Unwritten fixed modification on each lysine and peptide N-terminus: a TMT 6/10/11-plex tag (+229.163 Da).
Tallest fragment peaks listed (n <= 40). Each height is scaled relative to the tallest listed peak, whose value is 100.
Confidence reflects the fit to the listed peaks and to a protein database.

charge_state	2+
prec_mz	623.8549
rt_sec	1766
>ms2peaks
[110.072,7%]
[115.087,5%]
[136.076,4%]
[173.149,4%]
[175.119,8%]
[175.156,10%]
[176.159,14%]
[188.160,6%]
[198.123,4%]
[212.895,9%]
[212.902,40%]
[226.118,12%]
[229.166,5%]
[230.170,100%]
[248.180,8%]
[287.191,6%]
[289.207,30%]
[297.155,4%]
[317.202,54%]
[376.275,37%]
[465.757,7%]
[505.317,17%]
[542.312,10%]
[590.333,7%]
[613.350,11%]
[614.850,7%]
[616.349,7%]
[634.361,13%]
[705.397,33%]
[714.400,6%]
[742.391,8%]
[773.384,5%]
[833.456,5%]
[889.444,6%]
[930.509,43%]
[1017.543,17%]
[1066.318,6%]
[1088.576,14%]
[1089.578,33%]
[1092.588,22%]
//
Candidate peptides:
* SPQAEEK (confidence 99%)
Modifications: only the fixed ones; Monoisotopic mass: 1245.6971 Da; Precursor mass error: -1.5 ppm; Matched intensity: 63%; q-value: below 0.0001; From protein: DnaJ heat shock protein family (Hsp40) member B4 (DNAJB4, F6PM07); Organism: Equus caballus; Precursor neutral mass: 1245.695 Da; Order not shown by the fragments: none
Interpreted peaks: whole tag = 230.170, b1 = 317.202, y6 = 930.509, y1 = 376.275, y4 = 705.397, a1 = 289.207, y2 = 505.317, y3 = 634.361, int. PQ = 226.118, b4 = 613.350, b3 = 542.312, b5 = 742.391, precursor-H2O++ = 614.850, y6++ = 465.757, y3-H2O = 616.349, a5 = 714.400, y5 = 833.456, int. PQ-CO = 198.123, int. PQA = 297.155

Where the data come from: The sample was taken from Equus caballus. Conditions of this sample: strain: Warmblood; material: gluteus medius muscle; mixed groups: myofibrillar myopathy and control horses in one TMT10 set; extract: RIPA buffer protein extract, tryptic peptides. Protein digestion was performed with trypsin. Instrument used: Q Exactive HF.